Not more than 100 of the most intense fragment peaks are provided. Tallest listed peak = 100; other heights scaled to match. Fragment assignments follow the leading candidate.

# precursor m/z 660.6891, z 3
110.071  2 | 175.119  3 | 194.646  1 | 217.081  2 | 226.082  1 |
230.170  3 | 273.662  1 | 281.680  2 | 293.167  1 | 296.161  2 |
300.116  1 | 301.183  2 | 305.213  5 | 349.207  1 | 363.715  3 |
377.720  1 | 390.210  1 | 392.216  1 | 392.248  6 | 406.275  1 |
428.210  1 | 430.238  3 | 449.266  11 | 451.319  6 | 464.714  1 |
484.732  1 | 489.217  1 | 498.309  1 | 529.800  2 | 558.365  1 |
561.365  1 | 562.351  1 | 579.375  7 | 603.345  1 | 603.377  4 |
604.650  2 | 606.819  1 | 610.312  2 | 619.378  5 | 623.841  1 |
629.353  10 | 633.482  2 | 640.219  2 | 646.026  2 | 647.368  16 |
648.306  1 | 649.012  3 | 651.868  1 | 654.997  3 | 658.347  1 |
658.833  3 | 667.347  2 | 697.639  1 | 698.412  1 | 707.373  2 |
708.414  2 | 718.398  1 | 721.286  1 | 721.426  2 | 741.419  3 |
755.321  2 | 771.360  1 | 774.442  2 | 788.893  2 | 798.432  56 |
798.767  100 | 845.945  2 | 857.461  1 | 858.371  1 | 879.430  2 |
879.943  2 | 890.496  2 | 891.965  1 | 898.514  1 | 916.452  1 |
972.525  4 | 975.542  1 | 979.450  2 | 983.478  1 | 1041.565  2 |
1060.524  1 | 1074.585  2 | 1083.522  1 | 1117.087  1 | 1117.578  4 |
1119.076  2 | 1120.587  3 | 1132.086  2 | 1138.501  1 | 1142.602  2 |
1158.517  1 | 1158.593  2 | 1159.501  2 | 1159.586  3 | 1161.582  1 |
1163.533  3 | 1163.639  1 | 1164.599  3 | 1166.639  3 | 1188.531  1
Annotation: 451.319 = y1 +K(tmtpro), 579.375 = y2 +Q, 708.414 = y3 +E, 667.347 = y9++, 392.248 = b1 +(tmtpro)-S, 449.266 = b2 +G, 647.368 = b4 +PT, 1158.593 = b9, 561.365 = y2-H2O, 562.351 = y2-NH3, 281.680 = y2-NH3++, 610.312 = y8-NH3++, 658.347 = y9-H2O++, 658.833 = y9-NH3++, 629.353 = b4-H2O, 305.213 = cleaved tag, 1159.586 = b9 iso1
Best hit: (tmtpro)-SGPTPPTSENEQK(tmtpro)
Chance of being right: 99%
PTMs: a TMTpro tag on the N-terminus and a TMTpro tag on K13; Mass error: -0.1 ppm; Matched intensity: 21%; Bonds covered: 7 of 12; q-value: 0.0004; Protein: FYN-binding protein 1 (FYB1, O15117); Residues: 155-167; Residues the ladder does not order: P3-T4, P5-E9

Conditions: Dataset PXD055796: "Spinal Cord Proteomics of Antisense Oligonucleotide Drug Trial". The sample was sourced from Homo sapiens. Sample conditions: run type: fraction series; material: spinal cord tissue; extract: high-pH reversed-phase peptide fraction; fraction: 58. Protein digestion was performed with trypsin. Fragmentation by HCD; spectra measured on Orbitrap Astral.